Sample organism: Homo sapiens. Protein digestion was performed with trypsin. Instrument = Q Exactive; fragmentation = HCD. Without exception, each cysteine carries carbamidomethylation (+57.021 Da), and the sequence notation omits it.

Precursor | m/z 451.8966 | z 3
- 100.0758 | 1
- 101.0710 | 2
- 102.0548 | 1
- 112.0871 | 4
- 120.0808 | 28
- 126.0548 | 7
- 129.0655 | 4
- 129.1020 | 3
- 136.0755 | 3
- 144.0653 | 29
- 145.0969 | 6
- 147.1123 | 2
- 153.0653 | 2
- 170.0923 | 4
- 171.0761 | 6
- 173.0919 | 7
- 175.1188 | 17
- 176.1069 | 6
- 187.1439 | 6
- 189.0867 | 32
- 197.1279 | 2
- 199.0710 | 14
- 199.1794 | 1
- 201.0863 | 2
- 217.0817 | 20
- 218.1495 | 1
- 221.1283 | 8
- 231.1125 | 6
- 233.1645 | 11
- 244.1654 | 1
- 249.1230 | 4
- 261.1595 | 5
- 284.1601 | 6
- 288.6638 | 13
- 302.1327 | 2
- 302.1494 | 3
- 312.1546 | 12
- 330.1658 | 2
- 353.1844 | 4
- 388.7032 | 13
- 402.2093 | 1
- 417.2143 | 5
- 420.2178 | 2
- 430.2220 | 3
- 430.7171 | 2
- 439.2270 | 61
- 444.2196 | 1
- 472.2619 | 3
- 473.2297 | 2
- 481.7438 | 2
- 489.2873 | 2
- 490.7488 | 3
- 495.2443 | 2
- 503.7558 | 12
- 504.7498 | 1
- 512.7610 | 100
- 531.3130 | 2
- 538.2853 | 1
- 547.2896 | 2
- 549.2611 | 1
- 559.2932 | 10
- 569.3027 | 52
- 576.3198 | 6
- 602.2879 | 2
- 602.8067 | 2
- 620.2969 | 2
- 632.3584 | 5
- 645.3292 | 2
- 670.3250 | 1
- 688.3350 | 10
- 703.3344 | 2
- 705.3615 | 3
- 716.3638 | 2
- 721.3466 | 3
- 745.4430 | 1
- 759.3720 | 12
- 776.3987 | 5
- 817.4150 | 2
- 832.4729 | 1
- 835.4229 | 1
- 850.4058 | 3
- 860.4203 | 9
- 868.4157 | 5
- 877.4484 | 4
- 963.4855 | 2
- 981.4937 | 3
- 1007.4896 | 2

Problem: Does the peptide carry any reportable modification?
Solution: None to report.

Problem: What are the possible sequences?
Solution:
1. DTLFTAESGTRR - very strong, 99%

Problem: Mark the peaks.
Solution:
  175.1188 y1
  489.2873 y4
  576.3198 y5
  288.6638 y5++
  705.3615 y6
  353.1844 y6++
  776.3987 y7
  388.7032 y7++
  877.4484 y8
  439.2270 y8++
  512.7610 y9++
  569.3027 y10++
  217.0817 b2
  330.1658 b3
  472.2619 y4-NH3
  559.2932 y5-NH3
  688.3350 y6-NH3
  759.3720 y7-NH3
  860.4203 y8-NH3
  430.2220 y8-H2O++
  430.7171 y8-NH3++
  1007.4896 y9-NH3
  503.7558 y9-H2O++
  199.0710 b2-H2O
  312.1546 b3-H2O
  189.0867 a2
  145.0969 internal-TA-CO
  173.0919 internal-TA
  201.0863 internal-AE
  221.1283 internal-FT-CO
  231.1125 internal-FT-H2O
  233.1645 internal-LF-CO
  249.1230 internal-FT
  261.1595 internal-LF
  302.1327 internal-TAE
  402.2093 internal-SGTR
  102.0548 Imm-E
  112.0871 Imm-R-NH3
  120.0808 Imm-F
Further peaks fit a co-eluting peptide: ASITALEAK (2+), giving y1 147.1123, y2 218.1495, y5 531.3130, y6 632.3584, y7 745.4430, y8 832.4729